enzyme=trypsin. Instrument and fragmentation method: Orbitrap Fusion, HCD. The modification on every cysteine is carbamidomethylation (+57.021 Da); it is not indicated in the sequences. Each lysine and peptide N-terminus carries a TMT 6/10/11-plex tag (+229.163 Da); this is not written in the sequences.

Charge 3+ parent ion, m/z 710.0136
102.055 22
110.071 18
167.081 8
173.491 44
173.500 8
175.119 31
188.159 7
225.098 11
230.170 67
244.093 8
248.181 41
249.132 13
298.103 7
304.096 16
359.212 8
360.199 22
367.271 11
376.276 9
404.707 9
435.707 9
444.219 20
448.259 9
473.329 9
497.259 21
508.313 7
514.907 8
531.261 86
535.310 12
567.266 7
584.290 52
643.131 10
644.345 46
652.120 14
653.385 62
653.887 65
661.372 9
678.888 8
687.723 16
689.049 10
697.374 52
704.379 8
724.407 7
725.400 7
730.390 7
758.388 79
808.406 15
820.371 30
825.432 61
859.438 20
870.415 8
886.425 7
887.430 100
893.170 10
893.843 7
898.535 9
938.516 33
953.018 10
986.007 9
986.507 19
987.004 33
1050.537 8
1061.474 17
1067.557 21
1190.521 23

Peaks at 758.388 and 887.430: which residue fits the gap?
The peaks are 129.042 apart, matching glutamate (E) with residue mass 129.043.

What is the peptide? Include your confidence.
1) EGDLNEM(ox)EIQLNHANR, 99%

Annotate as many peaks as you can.
102.055	imm E
110.071	imm H
175.119	y1+
230.170	intact tag
249.132	y4++
359.212	b1+
360.199	y3+
497.259	y4+
531.261	b3+
644.345	b4+
730.390	a5+
758.388	b5+
859.438	a6+
887.430	b6+

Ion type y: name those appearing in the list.
y1, y3 and y4.

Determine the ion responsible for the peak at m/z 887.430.
At m/z 887.430 the ion is b6+, which denotes the first 6 residues (EGDLNE), charge 1+.

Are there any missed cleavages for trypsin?
It has none.